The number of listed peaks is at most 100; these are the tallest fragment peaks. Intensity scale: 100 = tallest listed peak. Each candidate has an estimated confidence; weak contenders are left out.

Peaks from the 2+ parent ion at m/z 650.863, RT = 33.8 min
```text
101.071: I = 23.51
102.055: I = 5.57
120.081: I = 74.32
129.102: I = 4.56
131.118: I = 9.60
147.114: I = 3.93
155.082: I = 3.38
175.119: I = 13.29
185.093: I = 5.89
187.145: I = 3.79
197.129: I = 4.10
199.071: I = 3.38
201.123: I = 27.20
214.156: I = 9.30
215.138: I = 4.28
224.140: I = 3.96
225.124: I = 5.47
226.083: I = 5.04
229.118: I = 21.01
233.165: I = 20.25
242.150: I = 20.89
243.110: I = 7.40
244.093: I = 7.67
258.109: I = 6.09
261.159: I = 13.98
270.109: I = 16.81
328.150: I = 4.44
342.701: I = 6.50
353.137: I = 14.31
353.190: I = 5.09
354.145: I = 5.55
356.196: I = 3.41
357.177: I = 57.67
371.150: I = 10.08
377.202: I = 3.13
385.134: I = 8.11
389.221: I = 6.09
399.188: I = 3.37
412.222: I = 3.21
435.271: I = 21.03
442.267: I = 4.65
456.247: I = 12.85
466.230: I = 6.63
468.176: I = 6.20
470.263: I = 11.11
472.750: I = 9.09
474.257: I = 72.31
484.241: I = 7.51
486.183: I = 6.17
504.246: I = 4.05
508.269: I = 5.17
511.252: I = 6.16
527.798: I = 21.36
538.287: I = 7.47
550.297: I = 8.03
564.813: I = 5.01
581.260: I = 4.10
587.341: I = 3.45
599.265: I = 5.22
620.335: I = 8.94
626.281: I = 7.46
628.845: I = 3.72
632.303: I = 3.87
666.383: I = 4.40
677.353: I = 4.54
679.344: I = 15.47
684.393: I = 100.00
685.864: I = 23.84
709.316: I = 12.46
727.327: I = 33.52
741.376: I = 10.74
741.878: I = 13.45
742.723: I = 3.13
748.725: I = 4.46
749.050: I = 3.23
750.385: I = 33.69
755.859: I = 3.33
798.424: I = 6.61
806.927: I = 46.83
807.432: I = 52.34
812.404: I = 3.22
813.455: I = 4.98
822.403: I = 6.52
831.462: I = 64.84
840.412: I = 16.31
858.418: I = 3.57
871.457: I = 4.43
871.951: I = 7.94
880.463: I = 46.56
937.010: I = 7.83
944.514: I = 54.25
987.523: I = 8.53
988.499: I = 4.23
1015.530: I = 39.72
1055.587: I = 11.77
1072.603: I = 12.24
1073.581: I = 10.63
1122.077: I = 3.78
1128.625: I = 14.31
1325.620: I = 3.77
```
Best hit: VEQLFPLPTEK
Estimated probability: 99%
Chemical formula: C61H97N13O18
Share of listed intensity explained: 40%
Bonds covered: 8 of 10
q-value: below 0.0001
Annotated peaks:
147.114	y1
377.202	y3
474.257	y4
587.341	y5
684.393	y6
342.701	y6++
831.462	y7
1072.603	y9
229.118	b2
357.177	b3
470.263	b4
129.102	y1-H2O
456.247	y4-H2O
666.383	y6-H2O
813.455	y7-H2O
1055.587	y9-NH3
527.798	y9-H2O++
201.123	a2
442.267	a4
328.150	int PTE
389.221	int QLF
538.287	int PLPTE
101.071	immonium Q
102.055	immonium E
120.081	immonium F
Further peaks fit a co-eluting peptide: IQDPGDTIFLENQLAHKEDFIR (4+), giving y1 175.119, b2 242.150, y3 435.271, b5 511.252, y4 550.297, b6 626.281, y5 679.344, b7 727.327, y6 807.432, b8 840.412, y8 1015.530, y9 1128.625

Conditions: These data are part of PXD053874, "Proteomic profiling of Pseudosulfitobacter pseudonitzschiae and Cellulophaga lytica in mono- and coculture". The study's record names Cellulophaga lytica and Pseudosulfitobacter pseudonitzschiae. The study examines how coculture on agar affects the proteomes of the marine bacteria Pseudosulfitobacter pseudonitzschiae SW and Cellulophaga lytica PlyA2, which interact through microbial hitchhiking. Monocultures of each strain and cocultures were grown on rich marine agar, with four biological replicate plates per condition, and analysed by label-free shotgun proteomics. Recorded for this sample: material: cells from agar colonies; medium: RMAR agar (1.2% agar). Digestion protease: trypsin. Instrument: Orbitrap Exploris 480 (fragmentation by HCD).